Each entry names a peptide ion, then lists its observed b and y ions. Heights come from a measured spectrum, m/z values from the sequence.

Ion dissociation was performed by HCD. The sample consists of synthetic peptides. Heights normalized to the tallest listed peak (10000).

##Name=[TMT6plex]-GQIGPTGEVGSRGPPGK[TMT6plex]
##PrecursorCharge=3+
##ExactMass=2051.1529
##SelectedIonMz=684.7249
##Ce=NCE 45
     Ion m/z        Abund   annotation
     265.679          600        y3 2+
     287.192         3999           b1
     314.205          700        y4 2+
     376.276         2000           y1
     415.250        10000           b2
     420.766          200        y6 2+
     433.297         1400           y2
     492.793          100        y8 2+
     528.334         3301           b3
     530.350         5098           y3
     542.327         1400        y9 2+
     585.356         4500           b4
     627.403         3701           y4
     635.359          300       y11 2+
     684.424         3601           y5
     684.875          800       b12 2+
     685.883          200       y12 2+
     713.386          200       b13 2+
     734.409          700       y13 2+
     762.920         1300       y14 2+
     783.456          900           b6
     810.439          300       b15 2+
     819.462          500       y15 2+
     840.478         1100           b7
     969.520         2700           b8
     984.579          500           y8
    1068.589          600           b9
    1083.647          400           y9
    1125.610          300          b10
    1212.642          700          b11
    1269.711          500          y11
    1370.759          900          y12
    1467.812          500          y13
    1524.833          900          y14
    1637.917          200          y15

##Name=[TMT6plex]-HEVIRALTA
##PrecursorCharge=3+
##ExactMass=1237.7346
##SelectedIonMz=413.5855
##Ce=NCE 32
     Ion m/z        Abund   annotation
     184.118         2300        b1 2+
     191.103         3301           y2
     248.639         3201        b2 2+
     298.174         1000        b3 2+
     354.716          200        b4 2+
     367.229         8799           b1
     432.766         8101        b5 2+
     468.285         9702        b6 2+
     496.272         5698           b2
     524.827        10000        b7 2+
     531.325         1801           y5
     575.351         2000        b8 2+
     595.340         1400           b3
     644.409         4299           y6
     708.424          400           b4
     743.477         1500           y7
     864.525          200           b5
     872.520          500           y8
     935.562          100           b6

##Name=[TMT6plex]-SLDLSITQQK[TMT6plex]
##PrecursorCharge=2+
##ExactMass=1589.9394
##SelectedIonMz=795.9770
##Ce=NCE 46
     Ion m/z        Abund   annotation
     317.202         3701           b1
     376.276         1700           y1
     430.286         1300           b2
     504.334          900           y2
     545.313        10000           b3
     632.393          400           y3
     658.397         2200           b4
     733.441          500           y4
     745.429         2500           b5
     846.525          100           y5
     858.513          200           b6

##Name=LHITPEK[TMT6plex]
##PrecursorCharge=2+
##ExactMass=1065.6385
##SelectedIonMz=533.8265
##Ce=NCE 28
     Ion m/z        Abund   annotation
     251.150        10000           b2
     364.234         4299           b3
     376.276         1500           y1
     465.282         1200           b4
     477.285         1700        y6 2+
     505.318          600           y2
     602.371         8101           y3
     703.419         6899           y4
     816.503         5298           y5

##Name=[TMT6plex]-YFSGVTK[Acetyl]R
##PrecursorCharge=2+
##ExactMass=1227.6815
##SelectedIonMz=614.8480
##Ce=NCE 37
     Ion m/z        Abund   annotation
     175.119        10000           y1
     345.224         1200           y2
     393.234         7202           b1
     446.272         1000           y3
     540.302         3201           b2
     545.341          500           y4
     602.362         2100           y5
     627.334         2500           b3
     684.355         7598           b4
     689.394         3799           y6
     783.424         6401           b5
     836.462         7500           y7
     884.472         3501           b6

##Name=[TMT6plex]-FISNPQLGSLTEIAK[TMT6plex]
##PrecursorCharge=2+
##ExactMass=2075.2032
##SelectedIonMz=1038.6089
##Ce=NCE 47
     Ion m/z        Abund   annotation
     376.276         2500           y1
     377.239        10000           b1
     447.313         1899           y2
     490.323         2900           b2
     560.397          600           y3
     577.355         1801           b3
     689.440          300           y4
     691.398         1801           b4
     788.450          200           b5
     790.487          300           y5
     916.509          300           b6

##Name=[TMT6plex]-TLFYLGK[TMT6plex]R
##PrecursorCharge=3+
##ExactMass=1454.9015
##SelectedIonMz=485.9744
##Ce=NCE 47
     Ion m/z        Abund   annotation
     175.119         5200           y1
     331.218         6899           b1
     351.745          400        y4 2+
     444.302        10000           b2
     506.811          500        y6 2+
     589.398          500           y3
     591.370         7100           b3
     702.482          700           y4
     754.434         1700           b4
     865.546          800           y5
     867.518          600           b5
     924.539          300           b6
    1012.614          700           y6

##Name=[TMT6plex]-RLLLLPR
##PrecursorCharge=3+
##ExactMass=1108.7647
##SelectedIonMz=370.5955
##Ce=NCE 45
     Ion m/z        Abund   annotation
     136.589          100        y2 2+
     175.119        10000           y1
     193.639         6001        b1 2+
     250.181         1600        b2 2+
     272.172         6099           y2
     306.723         2300        b3 2+
     363.265          800        b4 2+
     385.256         2000           y3
     386.271         1600           b1
     498.340         2400           y4
     499.355         1100           b2
     611.424         1200           y5
     612.439         1600           b3
     724.508          600           y6
     725.523          700           b4

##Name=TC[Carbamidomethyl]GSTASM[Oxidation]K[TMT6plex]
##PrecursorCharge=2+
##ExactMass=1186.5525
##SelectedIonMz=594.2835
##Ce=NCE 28
     Ion m/z        Abund   annotation
     262.086         7700           b2
     319.107         2400           b3
     341.194          300        y4 2+
     376.276         3201           y1
     391.718          600        y5 2+
     406.139         2400           b4
     435.234          200        y6 2+
     463.744         1801        y7 2+
     507.187          800           b5
     523.311         3000           y2
     543.760         2800        y8 2+
     578.224         1200           b6
     610.343        10000           y3
     665.256          400           b7
     681.380         6099           y4
     782.428         4600           y5
     869.460         2100           y6
     926.481         9102           y7

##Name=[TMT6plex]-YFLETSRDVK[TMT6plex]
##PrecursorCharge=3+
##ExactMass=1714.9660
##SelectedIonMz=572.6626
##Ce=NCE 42
     Ion m/z        Abund   annotation
     373.740          600        y4 2+
     376.276        10000           y1
     393.234         7402           b1
     417.256          900        y5 2+
     467.780         4399        y6 2+
     475.344         7998           y2
     532.301          700        y7 2+
     540.302         9502           b2
     563.808         1200        b7 2+
     588.843         1300        y8 2+
     590.371         6099           y3
     621.322         3301        b8 2+
     653.386         6401           b3
     662.377         2900        y9 2+
     670.856          300        b9 2+
     782.429         7402           b4
     883.476         1100           b5
     970.508          600           b6
    1063.594          300           y7
    1176.679          300           y8
    1323.747          400           y9